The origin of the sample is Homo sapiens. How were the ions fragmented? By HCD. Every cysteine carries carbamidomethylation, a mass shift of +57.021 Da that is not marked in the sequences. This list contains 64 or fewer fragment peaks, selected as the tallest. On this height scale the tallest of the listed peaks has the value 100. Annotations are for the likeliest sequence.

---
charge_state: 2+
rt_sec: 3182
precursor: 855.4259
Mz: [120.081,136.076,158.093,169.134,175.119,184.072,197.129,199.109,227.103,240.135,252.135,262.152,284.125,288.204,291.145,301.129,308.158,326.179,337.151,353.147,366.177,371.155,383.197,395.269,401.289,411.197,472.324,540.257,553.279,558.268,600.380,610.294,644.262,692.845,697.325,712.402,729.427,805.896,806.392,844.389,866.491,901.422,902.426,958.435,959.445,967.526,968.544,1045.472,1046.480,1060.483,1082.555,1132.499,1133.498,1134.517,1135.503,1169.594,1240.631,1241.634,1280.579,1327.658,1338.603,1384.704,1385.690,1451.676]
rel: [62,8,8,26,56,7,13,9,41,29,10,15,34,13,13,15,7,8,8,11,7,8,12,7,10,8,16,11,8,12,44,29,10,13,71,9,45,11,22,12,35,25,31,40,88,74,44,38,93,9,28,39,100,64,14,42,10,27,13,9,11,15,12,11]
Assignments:
175.119  y1 +R
288.204  y2 +L
401.289  y3 +I
472.324  y4 +A
600.380  y5 +Q
729.427  y6 +E
866.491  y7 +H
967.526  y8 +T
1082.555  y9 +D
1169.594  y10 +S
1240.631  y11 +A
1327.658  y12 +S
1384.704  y13 +G
692.845  y13^2
805.896  y15^2 +PE
197.129  b2 +VP
383.197  b4 +EG
158.093  y1-NH3
712.402  y6-NH3
308.158  b3-H2O
610.294  b7-H2O
169.134  a2
284.125  PEG internal
371.155  PEGS internal
Peptide: VPEGSASDTHEQAILR
Confidence in the match: firm
Calculated mass: 1708.8380 Da; Mass error: -0.5 ppm; Explained intensity: 35%; Protein match: Dolichyl-diphosphooligosaccharide--protein glycosyltransferase subunit 2 (RPN2, P04844); Location: 274-289